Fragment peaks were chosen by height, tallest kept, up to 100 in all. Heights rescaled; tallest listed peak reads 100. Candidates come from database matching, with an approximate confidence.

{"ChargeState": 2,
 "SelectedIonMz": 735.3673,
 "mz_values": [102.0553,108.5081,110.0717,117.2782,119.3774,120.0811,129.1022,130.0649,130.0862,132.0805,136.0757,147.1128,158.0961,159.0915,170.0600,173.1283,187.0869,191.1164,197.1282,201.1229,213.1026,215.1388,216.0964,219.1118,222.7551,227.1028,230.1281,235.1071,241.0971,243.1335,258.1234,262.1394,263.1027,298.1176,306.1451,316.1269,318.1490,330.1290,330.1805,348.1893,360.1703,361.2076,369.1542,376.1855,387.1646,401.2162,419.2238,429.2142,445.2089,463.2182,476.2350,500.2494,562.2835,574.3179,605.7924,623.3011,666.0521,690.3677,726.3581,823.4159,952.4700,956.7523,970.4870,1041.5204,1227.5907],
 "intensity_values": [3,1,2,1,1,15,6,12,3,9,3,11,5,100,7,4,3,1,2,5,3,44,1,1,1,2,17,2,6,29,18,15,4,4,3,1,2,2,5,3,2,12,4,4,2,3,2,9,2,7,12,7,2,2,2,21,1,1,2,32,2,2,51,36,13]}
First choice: LEWAFSLFDVDK [99%]
Chemical formula: C71H100N14O20; Theoretical neutral mass: 1468.7238 Da; Explained intensity: 85%; Cleavages seen: 9 of 11; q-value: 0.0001; Residues the ladder does not order: L1-E2, S6-L7
Annotated peaks: 147.1128 y1 | 262.1394 y2 | 361.2076 y3 | 476.2350 y4 | 623.3011 y5 | 823.4159 y7 | 970.4870 y8 | 1041.5204 y9 | 243.1335 b2 | 429.2142 b3 | 500.2494 b4 | 129.1022 y1-H2O | 130.0862 y1-NH3 | 952.4700 y8-H2O | 605.7924 y10-NH3^2 | 215.1388 a2 | 401.2162 a3 | 726.3581 parent-H2O^2 | 173.1283 int(SL-CO) | 191.1164 int(AF-CO) | 201.1229 int(SL) | 219.1118 int(AF) | 230.1281 int(WA-CO) | 235.1071 int(FS) | 258.1234 int(WA) | 263.1027 int(FD) | 298.1176 int(EW-H2O) | 306.1451 int(AFS) | 316.1269 int(EW) | 330.1290 int(DVD) | 330.1805 int(FSL-H2O) | 348.1893 int(FSL) | 369.1542 int(EWA-H2O) | 376.1855 int(LFD) | 387.1646 int(EWA) | 463.2182 int(SLFD) | 102.0553 imm(E) | 120.0811 imm(F) | 159.0915 imm(W)

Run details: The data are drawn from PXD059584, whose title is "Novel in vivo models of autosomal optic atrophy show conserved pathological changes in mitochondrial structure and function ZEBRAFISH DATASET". Sample origin: Danio rerio. Sample conditions: material: larval heads. Proteins were cut into peptides with trypsin. The mass spectrometer used for acquisition was Q Exactive. The peak lists were processed by MaxQuant, which moves fragments of known charge to their 1+ m/z.